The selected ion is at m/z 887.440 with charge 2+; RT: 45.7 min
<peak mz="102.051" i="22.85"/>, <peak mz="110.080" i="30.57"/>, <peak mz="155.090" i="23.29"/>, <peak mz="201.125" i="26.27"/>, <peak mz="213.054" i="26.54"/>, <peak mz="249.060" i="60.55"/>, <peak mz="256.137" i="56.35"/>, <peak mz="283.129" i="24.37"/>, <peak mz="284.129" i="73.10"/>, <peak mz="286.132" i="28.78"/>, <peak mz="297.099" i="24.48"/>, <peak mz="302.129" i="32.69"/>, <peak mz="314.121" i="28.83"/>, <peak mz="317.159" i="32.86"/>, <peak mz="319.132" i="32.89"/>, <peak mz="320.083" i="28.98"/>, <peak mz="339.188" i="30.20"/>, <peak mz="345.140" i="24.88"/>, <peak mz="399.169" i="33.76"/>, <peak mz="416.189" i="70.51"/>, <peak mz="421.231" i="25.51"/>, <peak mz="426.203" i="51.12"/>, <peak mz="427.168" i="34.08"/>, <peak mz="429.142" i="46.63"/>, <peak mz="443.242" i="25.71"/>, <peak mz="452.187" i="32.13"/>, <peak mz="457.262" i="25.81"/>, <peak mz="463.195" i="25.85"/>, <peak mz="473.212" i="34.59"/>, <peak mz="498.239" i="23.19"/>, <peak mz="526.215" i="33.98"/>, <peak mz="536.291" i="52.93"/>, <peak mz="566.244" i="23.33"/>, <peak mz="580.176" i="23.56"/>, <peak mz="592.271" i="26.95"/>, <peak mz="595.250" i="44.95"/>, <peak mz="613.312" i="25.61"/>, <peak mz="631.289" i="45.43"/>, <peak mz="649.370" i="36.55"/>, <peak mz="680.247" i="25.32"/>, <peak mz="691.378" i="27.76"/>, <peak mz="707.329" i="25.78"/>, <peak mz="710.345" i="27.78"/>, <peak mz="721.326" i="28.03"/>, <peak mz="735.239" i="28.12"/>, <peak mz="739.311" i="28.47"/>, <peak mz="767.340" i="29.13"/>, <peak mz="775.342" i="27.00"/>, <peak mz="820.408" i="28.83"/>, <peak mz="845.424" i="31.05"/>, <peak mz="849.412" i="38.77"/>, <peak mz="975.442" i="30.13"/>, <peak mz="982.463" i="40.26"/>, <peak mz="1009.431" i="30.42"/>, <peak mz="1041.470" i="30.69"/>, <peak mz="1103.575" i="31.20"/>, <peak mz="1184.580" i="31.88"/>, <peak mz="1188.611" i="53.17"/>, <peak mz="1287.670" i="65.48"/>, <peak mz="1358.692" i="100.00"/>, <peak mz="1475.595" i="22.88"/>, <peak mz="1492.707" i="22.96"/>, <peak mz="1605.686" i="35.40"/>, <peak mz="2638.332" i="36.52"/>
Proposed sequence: DGLLHITTCSFVAPWN
Estimated confidence: 99%
Molecular formula: C81H120N20O23S
Theoretical neutral mass: 1772.8556 Da
Share of listed intensity explained: 24%
Protein: Metalloproteinase inhibitor 1 (TIMP1, P01033)
Organism: Homo sapiens
Precursor neutral mass: 1772.865 Da
Residues the ladder does not order: D1-L3, L4-H5, T7-C9, W15-N16
Explained peaks: b3 286.132 | y2 319.132 | y3-NH3 399.169 | y3 416.189 | b5 536.291 | b6 649.370 | y7 820.408 | b10 1041.470 | b11 1188.611 | b12 1287.670 | b13 1358.692

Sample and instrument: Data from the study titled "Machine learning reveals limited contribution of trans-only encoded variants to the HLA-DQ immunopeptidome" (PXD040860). The sample is from Homo sapiens. Sample details: run type: fraction series; strain: IHW09052; material: HLA-homozygous B lymphoblastoid cells; medium: RPMI with 15% fetal bovine serum and sodium pyruvate; extract: HLA-DQ-bound peptides (SPVL3 antibody affinity eluate); fraction: RP-HPLC fraction 26. Digestion: none; peptides measured without protease treatment. Mass spectrometer used: TripleTOF 5600.